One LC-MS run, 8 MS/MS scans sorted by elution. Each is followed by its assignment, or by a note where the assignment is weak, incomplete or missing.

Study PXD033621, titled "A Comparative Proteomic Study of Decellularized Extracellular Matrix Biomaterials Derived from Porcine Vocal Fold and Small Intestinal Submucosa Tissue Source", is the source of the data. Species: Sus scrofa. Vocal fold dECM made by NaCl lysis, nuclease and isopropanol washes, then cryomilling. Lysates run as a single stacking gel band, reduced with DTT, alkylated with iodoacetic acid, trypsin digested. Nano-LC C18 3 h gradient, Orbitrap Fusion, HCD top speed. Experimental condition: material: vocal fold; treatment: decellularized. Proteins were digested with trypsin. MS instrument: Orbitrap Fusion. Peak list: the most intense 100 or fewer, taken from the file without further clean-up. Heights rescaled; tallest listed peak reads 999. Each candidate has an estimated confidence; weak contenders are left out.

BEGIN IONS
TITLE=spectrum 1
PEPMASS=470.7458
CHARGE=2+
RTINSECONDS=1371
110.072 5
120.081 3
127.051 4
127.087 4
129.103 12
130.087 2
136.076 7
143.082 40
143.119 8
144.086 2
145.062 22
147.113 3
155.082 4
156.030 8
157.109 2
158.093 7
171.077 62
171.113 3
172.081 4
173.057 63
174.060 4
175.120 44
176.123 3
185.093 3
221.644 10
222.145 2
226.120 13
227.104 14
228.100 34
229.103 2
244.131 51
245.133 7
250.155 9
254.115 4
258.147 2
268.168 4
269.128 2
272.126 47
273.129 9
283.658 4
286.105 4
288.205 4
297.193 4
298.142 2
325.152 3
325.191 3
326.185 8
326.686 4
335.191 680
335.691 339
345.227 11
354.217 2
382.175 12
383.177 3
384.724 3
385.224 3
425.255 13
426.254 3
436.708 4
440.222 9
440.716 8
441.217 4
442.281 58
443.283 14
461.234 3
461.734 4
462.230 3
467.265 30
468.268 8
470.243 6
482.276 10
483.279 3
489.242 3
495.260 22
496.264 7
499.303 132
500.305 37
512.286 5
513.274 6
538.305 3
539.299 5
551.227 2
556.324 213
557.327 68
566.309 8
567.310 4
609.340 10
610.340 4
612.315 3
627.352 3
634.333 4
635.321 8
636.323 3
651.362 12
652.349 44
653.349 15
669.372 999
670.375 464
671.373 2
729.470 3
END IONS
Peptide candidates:
- DGVP(ox)GGPGLR (very likely)
Intensity explained: 93%; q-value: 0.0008; Protein's organism: Sus scrofa
Marked peaks: int(GP-CO) (127.09), int(P(ox)G-CO) (143.08), int(GL-CO) (143.12), int(P(ox)G-CO) M+1 (144.09), a2 (145.06), int(GP) (155.08), y1-H2O (157.11), y1-NH3 (158.09), int(P(ox)G) (171.08), int(GL) (171.11), int(P(ox)G) M+1 (172.08), b2 (173.06), b2 M+1 (174.06), y1 (175.12), y1 M+1 (176.12), int(P(ox)GG) (228.10), int(P(ox)GG) M+1 (229.10), a3 (244.13), a3 M+1 (245.13), y5^2+ (250.16), b3-H2O (254.12), int(PGL) (268.17), int(GGPG) (269.13), b3 (272.13), b3 M+1 (273.13), y2 (288.21), int(P(ox)GGP) (325.15), int(GPGL) (325.19), y7^2+ (335.19), y7^2+ M+1 (335.69), y3 (345.23), int(P(ox)GGPG) (382.18), int(P(ox)GGPG) M+1 (383.18), y8^2+ (384.72), y4-NH3 (425.26), y4-NH3 M+1 (426.25), y4 (442.28), y4 M+1 (443.28), y5-NH3 (482.28), y5-NH3 M+1 (483.28), int(P(ox)GGPGL) (495.26), int(P(ox)GGPGL) M+1 (496.26), y5 (499.30), y5 M+1 (500.31), y6-NH3 (539.30), y6 (556.32), y6 M+1 (557.33), y7-NH3 (652.35), y7-NH3 M+1 (653.35), y7 (669.37), y7 M+1 (670.38), y7 M+2 (671.37)

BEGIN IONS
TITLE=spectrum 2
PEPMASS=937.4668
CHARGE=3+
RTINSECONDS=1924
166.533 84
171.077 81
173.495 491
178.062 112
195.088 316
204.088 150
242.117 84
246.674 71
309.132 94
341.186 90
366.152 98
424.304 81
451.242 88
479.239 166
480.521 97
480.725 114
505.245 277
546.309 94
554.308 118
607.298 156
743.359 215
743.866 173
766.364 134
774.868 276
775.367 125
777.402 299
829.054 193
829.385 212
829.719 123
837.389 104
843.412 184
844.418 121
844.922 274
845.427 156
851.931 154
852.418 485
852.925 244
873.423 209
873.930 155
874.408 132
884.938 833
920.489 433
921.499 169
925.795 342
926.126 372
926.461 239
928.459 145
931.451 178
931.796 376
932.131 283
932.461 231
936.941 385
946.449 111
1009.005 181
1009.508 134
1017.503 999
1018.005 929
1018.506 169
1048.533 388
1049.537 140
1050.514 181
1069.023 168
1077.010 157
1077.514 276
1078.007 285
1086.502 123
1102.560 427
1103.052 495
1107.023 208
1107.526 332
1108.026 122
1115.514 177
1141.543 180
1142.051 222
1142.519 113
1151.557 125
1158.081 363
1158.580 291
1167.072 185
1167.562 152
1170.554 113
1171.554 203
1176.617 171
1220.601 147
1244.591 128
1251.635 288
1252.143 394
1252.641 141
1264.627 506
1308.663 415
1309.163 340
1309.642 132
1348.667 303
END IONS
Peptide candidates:
- GHNGLQGLP(ox)GLAGHHGDQGAP(ox)GPVGPAGPR (long shot)
Marked peaks: int(P(ox)G) (171.08), b2 (195.09), int(GAP(ox)) (242.12), b3 (309.13), int(GLP(ox)G) (341.19), b4 (366.15), a5 (451.24), b5 (479.24), y6 (554.31), b6 (607.30), y16^2+ (743.36), y16^2+ M+1 (743.87), b8 (777.40), b9-NH3 (873.42), y10 (920.49), y10 M+1 (921.50), precursor-NH3^3+ (931.80), precursor-NH3^3+ M+1 (932.13), precursor-NH3^3+ M+2 (932.46), y22^2+ (1017.50), y22^2+ M+1 (1018.01), y22^2+ M+2 (1018.51), y24^2+ (1102.56), y25-NH3^2+ (1158.08), y25-NH3^2+ M+1 (1158.58), y13 (1176.62), y27^2+ (1251.64), y27^2+ M+1 (1252.14), y27^2+ M+2 (1252.64), y28^2+ (1308.66), y28^2+ M+1 (1309.16), b29-H2O^2+ (1309.64), y15 (1348.67)

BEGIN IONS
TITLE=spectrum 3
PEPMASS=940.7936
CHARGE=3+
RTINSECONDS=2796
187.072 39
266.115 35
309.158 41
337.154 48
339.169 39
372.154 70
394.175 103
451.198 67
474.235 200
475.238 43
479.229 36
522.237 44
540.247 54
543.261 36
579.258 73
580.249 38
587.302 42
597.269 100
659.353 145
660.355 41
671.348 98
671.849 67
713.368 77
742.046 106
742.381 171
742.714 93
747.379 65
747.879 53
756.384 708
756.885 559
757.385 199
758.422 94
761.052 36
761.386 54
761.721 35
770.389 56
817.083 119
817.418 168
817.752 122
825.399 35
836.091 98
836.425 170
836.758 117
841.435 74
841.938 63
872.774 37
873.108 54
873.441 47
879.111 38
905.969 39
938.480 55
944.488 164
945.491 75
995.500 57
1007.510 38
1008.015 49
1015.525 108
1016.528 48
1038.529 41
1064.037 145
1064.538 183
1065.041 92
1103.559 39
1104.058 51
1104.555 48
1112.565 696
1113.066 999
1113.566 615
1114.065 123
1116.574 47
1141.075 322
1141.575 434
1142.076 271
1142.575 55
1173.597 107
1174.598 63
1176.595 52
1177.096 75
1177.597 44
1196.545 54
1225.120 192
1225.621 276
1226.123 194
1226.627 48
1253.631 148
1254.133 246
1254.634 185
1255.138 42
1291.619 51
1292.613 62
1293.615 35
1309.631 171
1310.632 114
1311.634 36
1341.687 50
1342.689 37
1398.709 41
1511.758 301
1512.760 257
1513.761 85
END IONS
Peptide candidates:
- GEQGPAGPP(ox)GFQGLP(ox)GPAGTAGEVGKP(ox)GER (likely)
Marked peaks: b2 (187.07), int(AGPP(ox)) (339.17), b4 (372.15), b5-H2O (451.20), y4 (474.24), y4 M+1 (475.24), b6-H2O (522.24), b6 (540.25), int(PP(ox)GFQ) (543.26), b7-H2O (579.26), y12^2+ (587.30), b7 (597.27), y6 (659.35), y6 M+1 (660.36), y14^2+ (671.35), y14^2+ M+1 (671.85), y16-H2O^2+ (747.38), y16-H2O^2+ M+1 (747.88), y16^2+ (756.38), y16^2+ M+1 (756.89), y16^2+ M+2 (757.39), y7 (758.42), y27^3+ (836.09), y27^3+ M+1 (836.43), y27^3+ M+2 (836.76), y18^2+ (841.44), y18^2+ M+1 (841.94), y9 (944.49), y9 M+1 (945.49), y21^2+ (1007.51), y21^2+ M+1 (1008.02), y10 (1015.53), y10 M+1 (1016.53), y22^2+ (1064.04), y22^2+ M+1 (1064.54), y22^2+ M+2 (1065.04), y23-H2O^2+ (1103.56), y23-H2O^2+ M+1 (1104.06), y23-H2O^2+ M+2 (1104.56), y23^2+ (1112.57), y23^2+ M+1 (1113.07), y23^2+ M+2 (1113.57), y23^2+ M+3 (1114.07), y11 (1116.57), y24^2+ (1141.08), y24^2+ M+1 (1141.58), y24^2+ M+2 (1142.08), y24^2+ M+3 (1142.58), y12 (1173.60), y12 M+1 (1174.60), y25^2+ (1176.60), y25^2+ M+1 (1177.10), y25^2+ M+2 (1177.60), b13 (1196.55), y26^2+ (1225.12), y26^2+ M+1 (1225.62), y26^2+ M+2 (1226.12), y26^2+ M+3 (1226.63), y27^2+ (1253.63), y27^2+ M+1 (1254.13), y27^2+ M+2 (1254.63), y27^2+ M+3 (1255.14), b14-H2O (1291.62), b14-NH3 (1292.61), b14-NH3 M+1 (1293.62), b14 (1309.63), b14 M+1 (1310.63), b14 M+2 (1311.63), y14 (1341.69), y14 M+1 (1342.69), y15 (1398.71), y16 (1511.76), y16 M+1 (1512.76), y16 M+2 (1513.76)

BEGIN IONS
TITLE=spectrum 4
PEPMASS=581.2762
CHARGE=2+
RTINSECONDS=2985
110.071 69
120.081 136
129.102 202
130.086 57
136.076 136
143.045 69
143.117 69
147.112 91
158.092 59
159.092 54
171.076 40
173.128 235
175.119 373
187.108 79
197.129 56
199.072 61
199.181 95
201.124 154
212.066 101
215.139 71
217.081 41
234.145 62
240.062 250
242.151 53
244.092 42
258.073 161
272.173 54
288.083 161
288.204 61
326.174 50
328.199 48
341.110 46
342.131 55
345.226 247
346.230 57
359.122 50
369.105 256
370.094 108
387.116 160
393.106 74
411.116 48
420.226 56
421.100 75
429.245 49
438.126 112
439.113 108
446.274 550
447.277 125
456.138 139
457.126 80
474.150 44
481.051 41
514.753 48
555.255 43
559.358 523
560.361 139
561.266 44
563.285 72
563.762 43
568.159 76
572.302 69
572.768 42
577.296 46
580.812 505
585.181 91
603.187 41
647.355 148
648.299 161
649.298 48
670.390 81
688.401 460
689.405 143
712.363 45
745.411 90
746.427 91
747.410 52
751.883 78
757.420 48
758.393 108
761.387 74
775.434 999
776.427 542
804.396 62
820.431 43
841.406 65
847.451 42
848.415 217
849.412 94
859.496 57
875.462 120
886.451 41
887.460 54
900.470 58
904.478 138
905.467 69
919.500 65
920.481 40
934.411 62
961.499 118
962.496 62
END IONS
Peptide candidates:
- (fo)-DNESEITGIR (very likely)
Intensity explained: 47%; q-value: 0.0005
Marked peaks: y1-NH3 (158.09), y1 (175.12), int(IT-H2O) (197.13), int(ES-H2O) (199.07), int(IT) (215.14), int(ES) (217.08), b2-H2O (240.06), int(NE) (244.09), b2 (258.07), y2 (288.20), y3-NH3 (328.20), y3 (345.23), y3 M+1 (346.23), a3 (359.12), b3-H2O (369.11), b3 (387.12), y4-NH3 (429.25), y4 (446.27), y4 M+1 (447.28), b4-H2O (456.14), b4-NH3 (457.13), b4 (474.15), y5 (559.36), y5 M+1 (560.36), b5-H2O (585.18), b5 (603.19), y6-H2O (670.39), y6 (688.40), y6 M+1 (689.41), y7-H2O (757.42), y7 (775.43), y8 (904.48)

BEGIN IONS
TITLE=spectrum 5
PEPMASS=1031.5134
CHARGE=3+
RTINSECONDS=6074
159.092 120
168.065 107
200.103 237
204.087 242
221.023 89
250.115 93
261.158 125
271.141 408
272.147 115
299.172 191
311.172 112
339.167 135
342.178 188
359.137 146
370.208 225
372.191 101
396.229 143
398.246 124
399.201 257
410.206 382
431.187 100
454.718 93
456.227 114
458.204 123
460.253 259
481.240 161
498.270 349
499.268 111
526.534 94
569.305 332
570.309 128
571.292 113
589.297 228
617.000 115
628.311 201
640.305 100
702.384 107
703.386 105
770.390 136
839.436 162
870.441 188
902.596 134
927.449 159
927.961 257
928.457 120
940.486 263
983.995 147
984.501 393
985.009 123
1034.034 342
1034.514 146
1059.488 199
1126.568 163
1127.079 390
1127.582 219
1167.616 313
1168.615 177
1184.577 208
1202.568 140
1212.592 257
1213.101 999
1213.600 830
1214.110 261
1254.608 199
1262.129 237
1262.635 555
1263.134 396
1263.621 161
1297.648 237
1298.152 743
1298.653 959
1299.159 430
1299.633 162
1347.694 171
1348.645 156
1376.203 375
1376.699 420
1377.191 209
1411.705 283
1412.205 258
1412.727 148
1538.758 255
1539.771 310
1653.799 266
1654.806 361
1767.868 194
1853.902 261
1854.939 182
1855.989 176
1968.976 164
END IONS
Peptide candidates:
- AAQAGVAVGDWVLSIDGEN(deam)AGGLTHIEAQNK (long shot)
Marked peaks: imm. W (159.09), int(AQ) (200.10), y2 (261.16), b3 (271.14), b3 M+1 (272.15), int(AGVA) (299.17), b4 (342.18), int(GDW) (359.14), y3-NH3 (372.19), b5 (399.20), int(VGDW) (458.20), y4 (460.25), b6-NH3 (481.24), b6 (498.27), b7 (569.31), b7 M+1 (570.31), y5-H2O (571.29), y5 (589.30), y6 (702.38), y15^2+ (770.39), y7 (839.44), y18^2+ (927.96), y18^2+ M+1 (928.46), y8 (940.49), y19^2+ (984.50), y19^2+ M+1 (985.01), y20^2+ (1034.03), y21^2+ (1127.08), y21^2+ M+1 (1127.58), y11 (1167.62), y11 M+1 (1168.62), y22^2+ (1184.58), y23^2+ (1213.10), y23^2+ M+1 (1213.60), y23^2+ M+2 (1214.11), y24^2+ (1262.64), y24^2+ M+1 (1263.13), y25^2+ (1298.15), y25^2+ M+1 (1298.65), y25^2+ M+2 (1299.16), y26^2+ (1347.69), y27^2+ (1376.20), y27^2+ M+1 (1376.70), y27^2+ M+2 (1377.19), y28^2+ (1411.71), y28^2+ M+1 (1412.21), y15 (1539.77), y16 (1654.81), y17 (1767.87)

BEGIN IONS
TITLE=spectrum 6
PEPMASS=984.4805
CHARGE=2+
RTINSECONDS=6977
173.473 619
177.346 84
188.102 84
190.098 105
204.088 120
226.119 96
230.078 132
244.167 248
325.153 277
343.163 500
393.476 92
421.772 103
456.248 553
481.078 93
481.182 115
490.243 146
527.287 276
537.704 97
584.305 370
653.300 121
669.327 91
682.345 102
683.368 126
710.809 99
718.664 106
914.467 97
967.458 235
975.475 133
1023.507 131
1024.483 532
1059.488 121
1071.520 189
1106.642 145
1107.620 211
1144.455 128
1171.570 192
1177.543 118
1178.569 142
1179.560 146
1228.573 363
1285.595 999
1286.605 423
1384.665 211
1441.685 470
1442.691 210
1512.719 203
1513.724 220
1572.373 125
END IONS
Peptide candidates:
- (fo)-GGSLLAGVGGFGGGSLYGGGGSR (very likely)
Intensity explained: 64%; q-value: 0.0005; Protein's organism: Sus scrofa
Marked peaks: b3 (230.08), b4-H2O (325.15), b4 (343.16), b5 (456.25), y6 (490.24), b6 (527.29), b7 (584.31), y7 (653.30), b8 (683.37), y11 (967.46), precursor-H2O^2+ (975.48), y12 (1024.48), y13 (1171.57), y14 (1228.57), y15 (1285.60), y15 M+1 (1286.61), y16 (1384.67), y17 (1441.69), y17 M+1 (1442.69), y18 (1512.72), y18 M+1 (1513.72)

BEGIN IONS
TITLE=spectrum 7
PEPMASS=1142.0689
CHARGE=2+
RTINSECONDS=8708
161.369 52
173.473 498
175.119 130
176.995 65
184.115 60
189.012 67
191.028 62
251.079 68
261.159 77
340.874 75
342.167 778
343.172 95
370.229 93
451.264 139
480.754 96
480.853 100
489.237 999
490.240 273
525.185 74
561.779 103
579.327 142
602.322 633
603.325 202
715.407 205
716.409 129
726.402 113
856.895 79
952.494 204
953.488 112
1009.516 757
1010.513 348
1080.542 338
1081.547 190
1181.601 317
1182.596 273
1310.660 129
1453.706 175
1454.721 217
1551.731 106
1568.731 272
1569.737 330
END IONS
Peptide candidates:
- (fo)-DVVFLIDGSQTAGPEFQYIR (very likely)
Intensity explained: 81%; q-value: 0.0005
Marked peaks: y1 (175.12), int(FL) (261.16), b3 (342.17), b3 M+1 (343.17), y3 (451.26), b4 (489.24), b4 M+1 (490.24), y4 (579.33), b5 (602.32), b5 M+1 (603.33), b6 (715.41), b6 M+1 (716.41), y5 (726.40), y7 (952.49), y8 (1009.52), y8 M+1 (1010.51), y9 (1080.54), y9 M+1 (1081.55), y10 (1181.60), y10 M+1 (1182.60), y13 (1453.71), y13 M+1 (1454.72), y14-NH3 (1551.73), y14 (1568.73), y14 M+1 (1569.74)

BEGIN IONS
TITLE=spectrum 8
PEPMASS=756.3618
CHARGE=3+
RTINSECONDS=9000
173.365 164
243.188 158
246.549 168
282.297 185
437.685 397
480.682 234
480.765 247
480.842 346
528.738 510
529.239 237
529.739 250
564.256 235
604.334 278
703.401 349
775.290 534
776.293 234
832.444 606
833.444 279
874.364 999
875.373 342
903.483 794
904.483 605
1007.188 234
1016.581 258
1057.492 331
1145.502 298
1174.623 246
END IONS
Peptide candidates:
- ASYLEIYN(deam)EDVHDLLGADTK (toss-up)
Marked peaks: b5 (564.26), y6 (604.33), y8 (832.44), y8 M+1 (833.44)